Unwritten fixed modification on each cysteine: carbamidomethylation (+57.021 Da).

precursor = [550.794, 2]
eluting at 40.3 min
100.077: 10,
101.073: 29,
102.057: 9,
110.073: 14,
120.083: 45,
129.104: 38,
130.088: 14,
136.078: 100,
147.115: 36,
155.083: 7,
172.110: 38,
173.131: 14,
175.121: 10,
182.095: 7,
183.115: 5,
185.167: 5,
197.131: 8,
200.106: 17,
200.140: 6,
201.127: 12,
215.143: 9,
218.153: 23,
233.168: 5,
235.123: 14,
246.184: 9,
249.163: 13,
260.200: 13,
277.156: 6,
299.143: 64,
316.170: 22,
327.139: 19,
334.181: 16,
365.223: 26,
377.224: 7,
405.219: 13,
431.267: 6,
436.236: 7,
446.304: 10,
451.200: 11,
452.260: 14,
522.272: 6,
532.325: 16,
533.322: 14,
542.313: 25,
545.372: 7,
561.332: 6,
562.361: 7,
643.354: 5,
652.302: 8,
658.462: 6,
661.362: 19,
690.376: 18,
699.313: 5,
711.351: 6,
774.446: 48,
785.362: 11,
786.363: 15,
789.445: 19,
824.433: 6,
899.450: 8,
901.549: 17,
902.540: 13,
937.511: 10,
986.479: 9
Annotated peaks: 102.057: imm(E), 129.104: y1-H2O, 130.088: y1-NH3, 136.078: imm(Y), 147.115: y1, 260.200: y2, 299.143: a2, 327.139: b2, 431.267: y4, 643.354: y6-H2O, 652.302: b5-H2O, 661.362: y6, 774.446: y7, 937.511: y8
First choice: YYLETGNIK [firm]
Mods: none
Chemical formula: C51H77N11O16
Intensity explained: 38%
Cleavages seen: 6 of 8
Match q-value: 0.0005
From protein: D-3-phosphoglycerate dehydrogenase (RAK27_00855, A0AAW9JU40)
Protein's organism: Carnobacterium maltaromaticum
Residues the ladder does not order: E4-T5, G6-N7
Looks chimeric with: QAIVEDVTVK (2+), giving 200.106: b2, 246.184: y2, 446.304: y4, 561.332: y5, 690.376: y6, 789.445: y7

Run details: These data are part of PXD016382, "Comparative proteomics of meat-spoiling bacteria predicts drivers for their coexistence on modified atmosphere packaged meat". Sample details: material: bacterial cells; medium: meat simulation medium; time: exponential growth phase. Proteins were digested with trypsin. Mass spectrometer Q Exactive HF-X, fragmentation HCD.